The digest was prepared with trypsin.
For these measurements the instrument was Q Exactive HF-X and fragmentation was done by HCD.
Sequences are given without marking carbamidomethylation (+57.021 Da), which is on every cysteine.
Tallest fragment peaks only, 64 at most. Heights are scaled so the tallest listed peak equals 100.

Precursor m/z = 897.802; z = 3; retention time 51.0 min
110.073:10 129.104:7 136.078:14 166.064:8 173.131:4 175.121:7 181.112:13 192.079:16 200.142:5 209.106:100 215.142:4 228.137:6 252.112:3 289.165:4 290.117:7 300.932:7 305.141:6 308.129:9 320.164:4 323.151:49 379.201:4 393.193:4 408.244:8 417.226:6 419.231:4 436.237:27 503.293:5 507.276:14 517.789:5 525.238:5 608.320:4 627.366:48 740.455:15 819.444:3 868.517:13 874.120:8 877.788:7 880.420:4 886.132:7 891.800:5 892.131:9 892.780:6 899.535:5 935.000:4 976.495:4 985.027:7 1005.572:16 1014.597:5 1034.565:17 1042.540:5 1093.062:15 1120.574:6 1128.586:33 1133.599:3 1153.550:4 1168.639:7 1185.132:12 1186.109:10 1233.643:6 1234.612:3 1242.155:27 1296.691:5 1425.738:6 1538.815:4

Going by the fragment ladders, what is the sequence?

Converting the precursor at m/z 897.802 (3+) to neutral mass gives 2690.384 Da.

From a start of water plus a proton (19.018), the y ions read from the C-terminal end:
y1 175.121: +156.103 = R
y2 289.165: +114.044 = N
y3 417.226: +128.061 = Q
y5 627.366: +210.140 = tentatively L/I + P, order unknown
y6 740.455: +113.089 = L/I
y7 868.517: +128.062 = Q
y8 1005.572: +137.055 = H
y9 1168.639: +163.067 = Y
y10 1296.691: +128.052 = Q
y11 1425.738: +129.047 = E
y12 1538.815: +113.077 = L/I
Taking the last y ion from MH+ leaves 1152.58 = a stretch of undetermined residues

b ladder as read from the N-terminus, with a proton (1.007) as the base:
b2 209.106: +208.099 = tentatively A + H, order unknown
b3 323.151: +114.045 = N
b4 436.237: +113.086 = L/I
b5 507.276: +71.039 = A
b6 608.320: +101.044 = T
b? 1153.550: +545.230 = a stretch of undetermined residues

Reading, N- to C-terminus: (208.099 Da)NLAT(545.230 Da)LEQYHQL(210.140 Da)QNR (unresolved stretches are given as masses). Read L as L or I.

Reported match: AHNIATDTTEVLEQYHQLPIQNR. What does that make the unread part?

Gap 208.099 -> AH (208.096)
Gap 545.230 -> DTTEV (545.233)
Gap 210.140 -> PI (210.137)
Peptide mass: 2690.341 Da (calculated).

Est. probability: 0.99
Fragment matches: 175.121 = y1+; 289.165 = y2+; 417.226 = y3+; 627.366 = y5+; 740.455 = y6+; 868.517 = y7+; 1005.572 = y8+; 503.293 = y8++; 1168.639 = y9+; 1296.691 = y10+; 1425.738 = y11+; 1538.815 = y12+; 819.444 = y13++; 985.027 = y16++; 1042.540 = y17++; 1093.062 = y18++; 1128.586 = y19++; 1185.132 = y20++; 1242.155 = y21++; 874.120 = y22+++; 209.106 = b2+; 323.151 = b3+; 436.237 = b4+; 507.276 = b5+; 608.320 = b6+; 1153.550 = b11+; 976.495 = y16-NH3++; 1233.643 = y21-NH3++; 305.141 = b3-H2O+; 181.112 = a2+; 408.244 = a4+; 891.800 = prec-H2O+++; 892.131 = prec-NH3+++; 200.142 = int NI-CO; 228.137 = int NI; 252.112 = int HN; 110.073 = Imm-H; 136.078 = Imm-Y